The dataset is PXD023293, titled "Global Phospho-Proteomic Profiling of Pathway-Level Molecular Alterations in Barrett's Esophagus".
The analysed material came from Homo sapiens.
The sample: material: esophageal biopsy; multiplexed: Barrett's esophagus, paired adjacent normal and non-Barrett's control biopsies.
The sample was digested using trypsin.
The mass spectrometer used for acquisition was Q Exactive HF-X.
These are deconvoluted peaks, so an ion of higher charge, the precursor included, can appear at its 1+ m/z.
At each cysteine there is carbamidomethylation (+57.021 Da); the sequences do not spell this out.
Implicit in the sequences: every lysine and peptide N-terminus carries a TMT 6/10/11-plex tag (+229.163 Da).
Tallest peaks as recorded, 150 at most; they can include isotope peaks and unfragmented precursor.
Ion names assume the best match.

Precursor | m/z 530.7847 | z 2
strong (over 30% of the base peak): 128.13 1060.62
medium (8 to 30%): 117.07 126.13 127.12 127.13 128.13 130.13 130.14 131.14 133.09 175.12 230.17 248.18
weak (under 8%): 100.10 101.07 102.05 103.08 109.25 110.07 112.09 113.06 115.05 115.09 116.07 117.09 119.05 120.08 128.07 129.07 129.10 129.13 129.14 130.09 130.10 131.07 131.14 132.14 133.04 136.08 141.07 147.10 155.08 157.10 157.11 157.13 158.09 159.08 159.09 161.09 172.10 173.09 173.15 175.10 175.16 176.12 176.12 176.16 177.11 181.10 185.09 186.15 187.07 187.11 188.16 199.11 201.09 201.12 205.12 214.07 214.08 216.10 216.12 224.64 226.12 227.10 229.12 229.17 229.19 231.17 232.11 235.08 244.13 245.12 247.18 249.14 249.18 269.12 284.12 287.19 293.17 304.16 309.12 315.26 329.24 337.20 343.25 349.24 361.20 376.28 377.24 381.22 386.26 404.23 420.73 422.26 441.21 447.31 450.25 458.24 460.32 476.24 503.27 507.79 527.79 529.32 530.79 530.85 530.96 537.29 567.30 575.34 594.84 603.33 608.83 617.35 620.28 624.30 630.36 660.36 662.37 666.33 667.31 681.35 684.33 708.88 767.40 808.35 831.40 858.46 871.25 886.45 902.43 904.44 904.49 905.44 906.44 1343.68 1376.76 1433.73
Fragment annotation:
175.12  y1
304.16  y2
458.24  y4
684.33  y6
377.24  b1
603.33  b3
660.36  b4
886.45  b6
157.11  y1-H2O
158.09  y1-NH3
441.21  y4-NH3
666.33  y6-H2O
667.31  y6-NH3
349.24  a1
575.34  a3
858.46  a6
530.79  precursor++
102.05  imm(E)
112.09  imm(R-NH3)
120.08  imm(F)
230.17  intact tag
126.13  reporter ion
127.12  reporter ion
127.13  reporter ion
128.13  reporter ion
128.13  reporter ion
129.13  reporter ion
129.14  reporter ion
130.13  reporter ion
130.14  reporter ion
131.14  reporter ion
131.14  reporter ion
132.14  reporter ion M+1
176.12  y1 M+1
231.17  intact tag M+1
Peptide candidates:
1. FPEGPER, 90%
Chemical formula: C45[13C]4H74N11[15N]O14; Monoisotopic mass: 1059.5552 Da; Precursor error: -0.3 ppm